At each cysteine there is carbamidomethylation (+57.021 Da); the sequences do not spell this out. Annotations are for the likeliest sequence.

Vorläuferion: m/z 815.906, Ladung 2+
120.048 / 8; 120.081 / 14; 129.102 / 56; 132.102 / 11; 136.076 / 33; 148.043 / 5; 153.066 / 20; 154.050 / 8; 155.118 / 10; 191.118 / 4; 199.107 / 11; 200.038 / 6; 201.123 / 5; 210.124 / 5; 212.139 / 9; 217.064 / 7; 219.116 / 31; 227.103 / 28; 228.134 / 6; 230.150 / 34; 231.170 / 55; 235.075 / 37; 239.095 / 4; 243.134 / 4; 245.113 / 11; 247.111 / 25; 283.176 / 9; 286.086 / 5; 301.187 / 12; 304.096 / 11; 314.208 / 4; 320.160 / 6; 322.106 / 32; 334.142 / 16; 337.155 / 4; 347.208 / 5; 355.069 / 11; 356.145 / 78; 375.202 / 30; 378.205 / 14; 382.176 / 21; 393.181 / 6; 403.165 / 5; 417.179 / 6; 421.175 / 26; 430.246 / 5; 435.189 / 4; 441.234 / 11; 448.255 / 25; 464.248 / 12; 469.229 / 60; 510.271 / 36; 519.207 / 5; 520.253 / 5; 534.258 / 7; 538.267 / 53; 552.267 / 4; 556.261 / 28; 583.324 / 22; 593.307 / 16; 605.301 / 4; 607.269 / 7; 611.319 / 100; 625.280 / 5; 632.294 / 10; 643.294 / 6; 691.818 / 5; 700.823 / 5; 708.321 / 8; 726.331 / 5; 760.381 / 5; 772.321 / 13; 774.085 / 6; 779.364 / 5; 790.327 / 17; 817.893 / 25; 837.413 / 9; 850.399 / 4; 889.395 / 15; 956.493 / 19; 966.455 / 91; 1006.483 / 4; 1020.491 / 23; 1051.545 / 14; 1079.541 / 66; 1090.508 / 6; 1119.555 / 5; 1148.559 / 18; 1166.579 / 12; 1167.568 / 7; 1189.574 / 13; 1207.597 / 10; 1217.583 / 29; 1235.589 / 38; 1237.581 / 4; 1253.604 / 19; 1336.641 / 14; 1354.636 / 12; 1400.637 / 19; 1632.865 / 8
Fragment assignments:
- 132.102: y1 +L
- 231.170: y2 +V
- 378.205: y3 +M(ox)
- 552.267: y5 +SS
- 1020.491: y9
- 230.150: b2 +TK
- 301.187: b3 +A
- 448.255: b4 +F
- 611.319: b5 +Y
- 837.413: b7 +PE
- 966.455: b8 +E
- 1079.541: b9 +I
- 1166.579: b10 +S
- 1253.604: b11 +S
- 1400.637: b12 +M(ox)
- 700.823: b12²⁺
- 314.208: y3-CH4SO
- 534.258: y5-H2O
- 956.493: y9-CH4SO
- 1119.555: y10-CH4SO
- 212.139: b2-H2O
- 283.176: b3-H2O
- 430.246: b4-H2O
- 593.307: b5-H2O
- 1148.559: b10-H2O
- 1235.589: b11-H2O
- 1336.641: b12-CH4SO
- 691.818: b12-H2O²⁺
- 583.324: a5
- 1051.545: a9
- 304.096: internal SSM(ox)-H2O
- 322.106: internal SSM(ox)
- 334.142: internal SM(ox)V
- 347.208: internal KAF
- 356.145: internal PEE
- 382.176: internal AFY
- 421.175: internal SSM(ox)V
- 435.189: internal ISSM(ox)
- 469.229: internal PEEI
- 510.271: internal KAFY
- 519.207: internal YPEE
- 556.261: internal PEEIS
- 643.294: internal PEEISS
- 120.081: imm(F)
- 136.076: imm(Y)
Interpretation: TKAFYPEEISSM(ox)VL 0.99
Matched intensity: 61%; Backbone bonds with an ion: 11 of 13; Protein: Heat shock 70 kDa protein 1A (HSPA1A, P0DMV8); Organism: Homo sapiens; Observed mass: 1629.797 Da; Specificity: one end was not made by the enzyme; Order not shown by the fragments: T1-K2, P6-E7

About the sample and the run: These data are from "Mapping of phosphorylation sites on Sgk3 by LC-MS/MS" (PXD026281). The analysed material came from Homo sapiens. The enzyme used for digestion was Glu-C. Acquired on Q Exactive. Fragment peaks have been charge-reduced to 1+ wherever their charge could be determined.